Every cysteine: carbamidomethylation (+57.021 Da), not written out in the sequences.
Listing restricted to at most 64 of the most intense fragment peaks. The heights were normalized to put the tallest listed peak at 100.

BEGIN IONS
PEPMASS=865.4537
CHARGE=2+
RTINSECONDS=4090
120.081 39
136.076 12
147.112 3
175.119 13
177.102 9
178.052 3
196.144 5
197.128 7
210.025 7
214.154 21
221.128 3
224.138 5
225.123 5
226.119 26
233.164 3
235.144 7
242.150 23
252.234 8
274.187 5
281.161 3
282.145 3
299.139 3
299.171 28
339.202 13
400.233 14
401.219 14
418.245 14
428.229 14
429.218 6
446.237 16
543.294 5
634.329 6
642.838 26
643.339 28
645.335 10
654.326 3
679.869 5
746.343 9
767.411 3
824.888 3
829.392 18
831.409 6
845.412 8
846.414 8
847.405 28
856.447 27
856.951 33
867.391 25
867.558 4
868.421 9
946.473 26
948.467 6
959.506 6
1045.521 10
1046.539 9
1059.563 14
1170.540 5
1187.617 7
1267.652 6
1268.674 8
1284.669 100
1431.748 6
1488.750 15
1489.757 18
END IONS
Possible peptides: {"QLGFPQIVW[+15.9949]QNEVR": "leaning"}
Labelled peaks:
ion	m/z
immonium F	120.08
y1	175.12
a2	214.15
b2-H2O	224.14
b2-NH3	225.12
internal PQ	226.12
b2	242.15
y2	274.19
b3-H2O	281.16
b3-NH3	282.15
b3	299.17
internal PQI	339.20
a4	418.25
b4-H2O	428.23
b4-NH3	429.22
b4	446.24
b5	543.29
y10-NH3++	634.33
y10++	642.84
y10++ M+1	643.34
y5	645.34
b6-NH3	654.33
b7-NH3	767.41
y6-H2O	829.39
y6	847.41
precursor-H2O++	856.45
precursor-H2O++ M+1	856.95
y7	946.47
y8	1059.56
y9	1187.62
y10-NH3	1267.65
y10	1284.67
y11	1431.75
y12	1488.75
y12 M+1	1489.76

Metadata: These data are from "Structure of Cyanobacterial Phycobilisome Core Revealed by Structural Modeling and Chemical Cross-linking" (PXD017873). Organism: Synechocystis sp. PCC 6803 substr. GT-S. Conditions of this sample: treatment: BS3 chemical cross-linking. The proteins were cleaved with trypsin. Instrument used: Q Exactive HF.